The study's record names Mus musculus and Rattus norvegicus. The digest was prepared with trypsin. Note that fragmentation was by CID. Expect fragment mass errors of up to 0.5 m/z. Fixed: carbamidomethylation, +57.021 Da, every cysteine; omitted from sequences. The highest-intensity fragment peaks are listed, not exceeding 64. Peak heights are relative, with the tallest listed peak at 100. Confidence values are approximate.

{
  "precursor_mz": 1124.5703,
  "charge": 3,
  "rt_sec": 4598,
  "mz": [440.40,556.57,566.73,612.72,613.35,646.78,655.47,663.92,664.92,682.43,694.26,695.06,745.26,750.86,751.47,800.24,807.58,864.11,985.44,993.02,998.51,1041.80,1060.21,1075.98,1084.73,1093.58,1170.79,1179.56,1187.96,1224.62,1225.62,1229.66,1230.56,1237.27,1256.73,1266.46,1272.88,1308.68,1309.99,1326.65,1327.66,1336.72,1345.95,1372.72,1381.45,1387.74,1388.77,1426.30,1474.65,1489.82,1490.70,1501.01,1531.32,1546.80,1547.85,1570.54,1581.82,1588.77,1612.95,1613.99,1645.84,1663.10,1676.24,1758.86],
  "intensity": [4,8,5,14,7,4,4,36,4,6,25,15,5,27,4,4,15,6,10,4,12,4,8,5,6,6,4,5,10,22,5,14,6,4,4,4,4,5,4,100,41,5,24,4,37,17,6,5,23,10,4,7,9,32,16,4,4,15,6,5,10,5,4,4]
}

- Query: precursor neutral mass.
  With 1.00728 as the proton mass, (m/z − 1.00728) × 3 = 3370.689 Da.

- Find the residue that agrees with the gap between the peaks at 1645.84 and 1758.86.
  The step is 113.02; leucine or isoleucine (L/I) has residue mass 113.08 and matches it.

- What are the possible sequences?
    PVDLWACGVILYILLVGYPPFWDEDQHR (0.99)

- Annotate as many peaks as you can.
  m/z 440.40: y3
m/z 985.44: y7
m/z 566.73: y8^2
m/z 1229.66: y9
m/z 1326.65: y10
m/z 663.92: y10^2
m/z 1489.82: y11
m/z 1546.80: y12
m/z 1645.84: y13
m/z 1758.86: y14
m/z 993.02: y16^2
m/z 1187.96: y19^2
m/z 1237.27: y20^2
m/z 1345.95: y22^2
m/z 1381.45: y23^2
m/z 1474.65: y24^2
m/z 1588.77: y26^2
m/z 682.43: b6
m/z 998.51: b9
m/z 556.57: b10^2
m/z 1224.62: b11
m/z 1387.74: b12
m/z 750.86: b13^2
m/z 807.58: b14^2
m/z 864.11: b15^2
m/z 1308.68: y10-H2O
m/z 1256.73: y21-H2O^2
m/z 1093.58: b10-H2O
m/z 1225.62: b11 iso1
m/z 1230.56: y9 iso1
m/z 1327.66: y10 iso1
m/z 1388.77: b12 iso1
m/z 1490.70: y11 iso1
m/z 1547.85: y12 iso1